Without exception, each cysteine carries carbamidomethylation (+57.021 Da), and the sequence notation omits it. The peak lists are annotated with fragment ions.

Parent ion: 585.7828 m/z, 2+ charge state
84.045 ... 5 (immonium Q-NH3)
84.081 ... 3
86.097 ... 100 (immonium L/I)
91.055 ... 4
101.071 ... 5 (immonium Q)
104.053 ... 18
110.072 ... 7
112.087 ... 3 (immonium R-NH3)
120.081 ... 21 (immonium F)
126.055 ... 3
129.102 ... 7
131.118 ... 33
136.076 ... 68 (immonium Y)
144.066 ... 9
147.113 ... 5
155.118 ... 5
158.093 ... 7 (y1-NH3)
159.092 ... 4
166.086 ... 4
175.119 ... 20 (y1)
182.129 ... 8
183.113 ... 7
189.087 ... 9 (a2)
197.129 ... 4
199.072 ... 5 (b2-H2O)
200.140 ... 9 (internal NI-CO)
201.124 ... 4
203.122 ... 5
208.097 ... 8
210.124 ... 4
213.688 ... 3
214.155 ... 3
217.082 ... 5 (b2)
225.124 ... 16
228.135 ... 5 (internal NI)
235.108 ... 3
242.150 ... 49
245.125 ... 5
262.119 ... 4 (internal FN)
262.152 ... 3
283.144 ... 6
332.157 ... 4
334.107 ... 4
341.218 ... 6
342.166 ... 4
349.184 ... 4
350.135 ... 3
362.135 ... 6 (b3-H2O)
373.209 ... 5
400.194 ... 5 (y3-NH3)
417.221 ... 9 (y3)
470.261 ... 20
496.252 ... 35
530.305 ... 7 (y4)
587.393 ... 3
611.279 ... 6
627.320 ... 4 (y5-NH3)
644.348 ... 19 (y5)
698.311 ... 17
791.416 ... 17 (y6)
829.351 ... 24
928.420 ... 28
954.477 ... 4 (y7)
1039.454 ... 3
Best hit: DTYFNINQR
Reliability: 98%
Molecular formula: C51H75N15O17; Theoretical neutral mass: 1169.5465 Da; Mass error: +3.9 ppm; Intensity explained: 46%; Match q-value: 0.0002
Further peaks fit a co-eluting peptide: IQVMSDFSSR (2+), giving b2 242.150, y2 262.152, b3 341.218, y3 349.184, y4 496.252, y5 611.279, y6 698.311, y7 829.351, y8 928.420

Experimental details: Sample: Staphylococcus aureus. Sample conditions: strain: SA191REV (sequence type 239); material: cells; medium: LB. The peptides result from digestion with trypsin. Instrument of acquisition: Q Exactive HF.